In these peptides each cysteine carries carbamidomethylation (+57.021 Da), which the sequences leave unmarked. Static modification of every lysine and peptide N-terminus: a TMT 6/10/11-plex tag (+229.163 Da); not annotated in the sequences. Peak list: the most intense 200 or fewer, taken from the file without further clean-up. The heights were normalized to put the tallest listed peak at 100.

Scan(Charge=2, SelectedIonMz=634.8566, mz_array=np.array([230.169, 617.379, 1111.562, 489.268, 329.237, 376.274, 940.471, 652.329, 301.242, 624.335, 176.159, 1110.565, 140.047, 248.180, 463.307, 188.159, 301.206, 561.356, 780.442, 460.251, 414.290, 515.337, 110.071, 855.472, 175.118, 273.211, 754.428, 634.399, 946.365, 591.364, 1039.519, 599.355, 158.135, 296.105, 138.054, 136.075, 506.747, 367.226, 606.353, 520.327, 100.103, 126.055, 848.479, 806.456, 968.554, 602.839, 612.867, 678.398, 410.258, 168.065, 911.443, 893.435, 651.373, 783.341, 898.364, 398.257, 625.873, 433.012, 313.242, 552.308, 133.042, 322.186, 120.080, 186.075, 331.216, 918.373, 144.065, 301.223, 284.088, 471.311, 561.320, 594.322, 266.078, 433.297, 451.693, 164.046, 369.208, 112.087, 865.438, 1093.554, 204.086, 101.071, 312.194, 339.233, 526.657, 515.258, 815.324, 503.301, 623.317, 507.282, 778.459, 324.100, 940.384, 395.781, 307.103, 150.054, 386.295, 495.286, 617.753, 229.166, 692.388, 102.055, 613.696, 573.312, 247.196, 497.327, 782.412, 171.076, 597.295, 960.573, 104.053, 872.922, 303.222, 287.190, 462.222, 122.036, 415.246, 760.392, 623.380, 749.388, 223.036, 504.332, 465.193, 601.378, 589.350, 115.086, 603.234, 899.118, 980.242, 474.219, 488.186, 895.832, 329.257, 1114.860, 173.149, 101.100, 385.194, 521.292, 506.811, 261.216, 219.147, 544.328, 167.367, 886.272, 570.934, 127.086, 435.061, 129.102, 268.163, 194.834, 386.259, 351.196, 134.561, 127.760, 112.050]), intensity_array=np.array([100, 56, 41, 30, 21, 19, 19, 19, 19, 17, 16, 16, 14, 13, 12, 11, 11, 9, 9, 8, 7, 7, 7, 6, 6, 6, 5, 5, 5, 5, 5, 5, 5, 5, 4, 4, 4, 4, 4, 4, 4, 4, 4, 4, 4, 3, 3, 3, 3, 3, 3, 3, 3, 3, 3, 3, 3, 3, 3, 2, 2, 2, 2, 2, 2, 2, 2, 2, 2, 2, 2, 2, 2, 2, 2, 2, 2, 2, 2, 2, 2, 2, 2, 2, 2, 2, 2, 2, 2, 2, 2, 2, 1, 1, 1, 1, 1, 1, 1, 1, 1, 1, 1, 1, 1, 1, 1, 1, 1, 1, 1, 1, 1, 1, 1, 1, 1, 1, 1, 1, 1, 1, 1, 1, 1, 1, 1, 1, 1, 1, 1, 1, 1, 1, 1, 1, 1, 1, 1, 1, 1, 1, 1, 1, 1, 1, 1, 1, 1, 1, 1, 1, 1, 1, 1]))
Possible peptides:
#1 VCYPGSK (99%)
PTMs: only the fixed ones; Molecular formula: C51[13C]8H95N11[15N]2O15S; Share of listed intensity explained: 45%; Bonds covered: 6 of 6; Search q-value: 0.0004; Organism: Nematostella vectensis; Precursor neutral mass: 1267.699 Da
Peak labels: 133.042 [immonium C(cam)] | 136.075 [immonium Y] | 230.169 [whole tag] | 301.242 [a1] | 329.237 [b1] | 376.274 [y1] | 462.222 [y6-17(2+)] | 463.307 [y2] | 489.268 [b2] | 503.301 [y3-17] | 520.327 [y3] | 617.379 [y4] | 624.335 [a3] | 652.329 [b3] | 749.388 [b4] | 780.442 [y5] | 865.438 [a6] | 893.435 [b6] | 940.471 [y6]

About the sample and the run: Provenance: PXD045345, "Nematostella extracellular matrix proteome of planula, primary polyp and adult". In terms of species, the sample is from Nematostella vectensis. Experimental condition: material: decellularized mesoglea (extracellular matrix). Proteins were digested with trypsin. The peptides were measured on Q Exactive.